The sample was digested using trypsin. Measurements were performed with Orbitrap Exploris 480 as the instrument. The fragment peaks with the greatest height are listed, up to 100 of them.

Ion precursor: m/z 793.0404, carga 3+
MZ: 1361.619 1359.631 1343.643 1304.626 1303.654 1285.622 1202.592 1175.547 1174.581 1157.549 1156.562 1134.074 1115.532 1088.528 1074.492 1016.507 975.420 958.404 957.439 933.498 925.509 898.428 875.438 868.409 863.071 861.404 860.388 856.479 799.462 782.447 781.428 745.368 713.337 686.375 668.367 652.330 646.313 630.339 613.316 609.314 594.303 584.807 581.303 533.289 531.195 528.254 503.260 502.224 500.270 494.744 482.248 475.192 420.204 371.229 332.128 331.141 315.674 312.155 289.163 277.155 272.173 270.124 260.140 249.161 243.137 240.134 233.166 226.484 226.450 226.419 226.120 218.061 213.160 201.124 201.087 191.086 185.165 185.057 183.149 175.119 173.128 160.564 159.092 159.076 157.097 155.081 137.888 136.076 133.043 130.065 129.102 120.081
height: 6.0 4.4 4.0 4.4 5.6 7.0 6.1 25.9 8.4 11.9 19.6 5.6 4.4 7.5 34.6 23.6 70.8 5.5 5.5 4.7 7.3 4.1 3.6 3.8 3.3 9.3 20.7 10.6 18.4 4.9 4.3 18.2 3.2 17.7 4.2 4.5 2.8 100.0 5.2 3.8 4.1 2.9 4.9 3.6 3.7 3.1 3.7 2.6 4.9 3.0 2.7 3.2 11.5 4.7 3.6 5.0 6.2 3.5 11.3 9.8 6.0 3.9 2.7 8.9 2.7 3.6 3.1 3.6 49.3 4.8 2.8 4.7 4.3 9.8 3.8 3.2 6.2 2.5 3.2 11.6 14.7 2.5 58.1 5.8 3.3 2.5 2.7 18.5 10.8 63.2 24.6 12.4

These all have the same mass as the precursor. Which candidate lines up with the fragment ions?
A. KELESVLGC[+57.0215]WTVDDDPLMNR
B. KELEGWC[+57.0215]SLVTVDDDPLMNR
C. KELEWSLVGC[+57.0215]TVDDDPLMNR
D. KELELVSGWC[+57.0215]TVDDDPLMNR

Candidate A: KELESVLGC[+57.0215]WTVDDDPLMNR.

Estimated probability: 0.99
Interpreted peaks: 175.119 y1+, 289.163 y2+, 420.204 y3+, 533.289 y4+, 630.339 y5+, 315.674 y5++, 745.368 y6+, 860.388 y7+, 975.420 y8+, 1074.492 y9+, 1175.547 y10+, 1361.619 y11+, 371.229 b3+, 500.270 b4+, 686.375 b6+, 799.462 b7+, 856.479 b8+, 1016.507 b9+, 1202.592 b10+, 652.330 b11++, 613.316 y5-NH3+, 958.404 y8-NH3+, 240.134 b2-H2O+, 668.367 b6-H2O+, 1285.622 b11-H2O+, 173.128 int TV-CO, 185.165 int VL-CO, 201.124 int TV, 213.160 int VL, 218.061 int GC[+57.0215], 243.137 int EL, 133.043 imm. C(cam), 159.092 imm. W